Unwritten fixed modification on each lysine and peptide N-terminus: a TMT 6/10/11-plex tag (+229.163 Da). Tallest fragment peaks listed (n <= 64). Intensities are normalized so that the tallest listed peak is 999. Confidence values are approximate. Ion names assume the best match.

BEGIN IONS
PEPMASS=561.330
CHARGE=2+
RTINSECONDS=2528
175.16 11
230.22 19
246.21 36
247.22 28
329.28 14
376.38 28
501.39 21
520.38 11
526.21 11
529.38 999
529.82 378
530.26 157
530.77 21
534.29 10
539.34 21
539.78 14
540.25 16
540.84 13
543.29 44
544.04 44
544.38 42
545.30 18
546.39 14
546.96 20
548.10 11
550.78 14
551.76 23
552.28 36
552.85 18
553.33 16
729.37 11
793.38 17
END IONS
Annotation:
b3 +VTV: 529.38
a3: 501.39
precursor-H2O 2+: 552.28
Interpretation: VTVM[Oxidation]ASLR (confidence 85%)
PTMs: oxidation on M4
Calculated mass: 1120.6477 Da
Matched intensity: 49%
Cleavages seen: 1 of 7
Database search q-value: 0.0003
Organism: Homo sapiens
Observed mass: 1120.645 Da

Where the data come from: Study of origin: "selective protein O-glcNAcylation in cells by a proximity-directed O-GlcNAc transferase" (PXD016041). The sample under study is from Homo sapiens. Protein cleavage by trypsin. Fragmentation was carried out by CID, with LTQ Orbitrap as the instrument. Fragment m/z values are accurate only to about 0.5.